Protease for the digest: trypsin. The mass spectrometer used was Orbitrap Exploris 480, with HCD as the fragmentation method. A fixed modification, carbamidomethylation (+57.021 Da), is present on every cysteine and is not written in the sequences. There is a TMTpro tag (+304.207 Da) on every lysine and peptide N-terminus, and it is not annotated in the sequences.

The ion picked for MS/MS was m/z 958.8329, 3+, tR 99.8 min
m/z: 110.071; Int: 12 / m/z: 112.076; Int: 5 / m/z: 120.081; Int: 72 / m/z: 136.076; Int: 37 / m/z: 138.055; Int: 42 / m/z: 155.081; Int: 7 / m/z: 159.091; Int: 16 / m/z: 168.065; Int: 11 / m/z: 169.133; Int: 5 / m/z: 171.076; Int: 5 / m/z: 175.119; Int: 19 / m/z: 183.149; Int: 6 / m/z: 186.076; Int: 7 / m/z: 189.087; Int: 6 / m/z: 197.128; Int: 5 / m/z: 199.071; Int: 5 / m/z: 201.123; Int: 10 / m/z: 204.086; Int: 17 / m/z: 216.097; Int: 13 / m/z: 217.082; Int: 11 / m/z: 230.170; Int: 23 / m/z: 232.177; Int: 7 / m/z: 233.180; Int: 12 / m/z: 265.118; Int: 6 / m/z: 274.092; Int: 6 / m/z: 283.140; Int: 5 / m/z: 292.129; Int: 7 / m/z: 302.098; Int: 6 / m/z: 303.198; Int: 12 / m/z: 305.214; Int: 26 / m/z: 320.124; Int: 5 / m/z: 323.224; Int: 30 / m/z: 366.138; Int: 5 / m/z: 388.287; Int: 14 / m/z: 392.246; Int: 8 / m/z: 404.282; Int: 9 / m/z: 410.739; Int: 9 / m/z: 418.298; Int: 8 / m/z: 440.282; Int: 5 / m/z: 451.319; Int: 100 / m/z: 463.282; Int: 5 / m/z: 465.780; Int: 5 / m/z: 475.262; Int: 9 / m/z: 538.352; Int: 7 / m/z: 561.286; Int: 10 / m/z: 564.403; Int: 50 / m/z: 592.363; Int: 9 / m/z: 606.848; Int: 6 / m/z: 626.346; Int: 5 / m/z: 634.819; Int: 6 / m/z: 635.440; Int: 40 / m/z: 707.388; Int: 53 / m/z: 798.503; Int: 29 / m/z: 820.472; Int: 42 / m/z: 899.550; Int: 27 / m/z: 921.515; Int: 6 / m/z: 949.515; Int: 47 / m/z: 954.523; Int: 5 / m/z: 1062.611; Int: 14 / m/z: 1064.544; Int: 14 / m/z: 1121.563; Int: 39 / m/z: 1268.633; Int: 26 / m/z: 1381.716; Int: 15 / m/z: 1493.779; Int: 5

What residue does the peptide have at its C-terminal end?
Lysine, K.

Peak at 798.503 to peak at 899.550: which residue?
Spacing 101.047 -> threonine (T), residue mass 101.048.

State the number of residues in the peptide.
20 amino acid residues.

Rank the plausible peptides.
SSIDIEN[+0.9840]GFISESQYTYALK, almost certain, 99%

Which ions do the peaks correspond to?
451.319  y1+
564.403  y2+
635.440  y3+
798.503  y4+
899.550  y5+
1062.611  y6+
1493.779  y10+
392.246  b1+
592.363  b3+
707.388  b4+
820.472  b5+
949.515  b6+
1064.544  b7+
1121.563  b8+
1268.633  b9+
1381.716  b10+
921.515  a6+
189.087  internal SE-CO
199.071  internal SE-H2O
201.123  internal SI
216.097  internal SQ
217.082  internal SE
265.118  internal YT
292.129  internal QY
302.098  internal EN[+0.9840]G
320.124  internal N[+0.9840]GF
120.081  F immonium
136.076  Y immonium
305.214  cleaved tag